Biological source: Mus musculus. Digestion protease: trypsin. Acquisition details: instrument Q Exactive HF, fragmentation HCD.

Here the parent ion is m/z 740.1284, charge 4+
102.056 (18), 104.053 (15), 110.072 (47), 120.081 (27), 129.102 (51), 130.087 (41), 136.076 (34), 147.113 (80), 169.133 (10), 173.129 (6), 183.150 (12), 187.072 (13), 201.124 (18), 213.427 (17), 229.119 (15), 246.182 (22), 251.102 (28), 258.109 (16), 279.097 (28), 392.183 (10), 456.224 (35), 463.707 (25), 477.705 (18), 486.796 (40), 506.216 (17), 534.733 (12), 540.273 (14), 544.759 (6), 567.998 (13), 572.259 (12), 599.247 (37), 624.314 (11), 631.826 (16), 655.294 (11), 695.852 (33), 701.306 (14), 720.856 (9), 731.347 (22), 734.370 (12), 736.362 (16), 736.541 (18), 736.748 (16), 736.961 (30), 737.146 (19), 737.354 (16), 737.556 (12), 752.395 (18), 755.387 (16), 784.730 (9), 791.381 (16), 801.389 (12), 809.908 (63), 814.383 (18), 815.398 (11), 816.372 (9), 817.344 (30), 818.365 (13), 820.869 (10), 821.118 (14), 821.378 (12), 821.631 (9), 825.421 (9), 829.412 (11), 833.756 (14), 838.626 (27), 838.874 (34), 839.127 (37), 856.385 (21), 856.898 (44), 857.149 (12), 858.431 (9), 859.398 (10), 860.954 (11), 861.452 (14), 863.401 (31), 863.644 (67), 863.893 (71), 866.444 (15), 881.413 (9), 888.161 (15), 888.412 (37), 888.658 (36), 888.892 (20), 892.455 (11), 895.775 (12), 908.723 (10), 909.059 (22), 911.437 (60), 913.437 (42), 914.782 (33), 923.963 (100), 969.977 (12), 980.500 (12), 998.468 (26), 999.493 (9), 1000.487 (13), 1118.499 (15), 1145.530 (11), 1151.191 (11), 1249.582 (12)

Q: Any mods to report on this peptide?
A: No, none to report.

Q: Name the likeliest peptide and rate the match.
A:
  IGRYHQHLQEQLDLDLSPLEYMMK, 0.90

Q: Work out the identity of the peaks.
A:
mz,ion
147.113,y1 +K
572.259,y4 +YMM
701.306,y5 +E
814.383,y6 +L
911.437,y7 +P
456.224,y7++
998.468,y8 +S
755.387,b6
892.455,b7 +H
631.826,b10++ +LQE
695.852,b11++ +Q
752.395,b12++ +L
809.908,b13++ +D
540.273,b13+++
866.444,b14++ +L
923.963,b15++ +D
980.500,b16++ +L
129.102,y1-H2O
130.087,y1-NH3
801.389,b13-NH3++
102.056,imm(E)
104.053,imm(M)
110.072,imm(H)
136.076,imm(Y)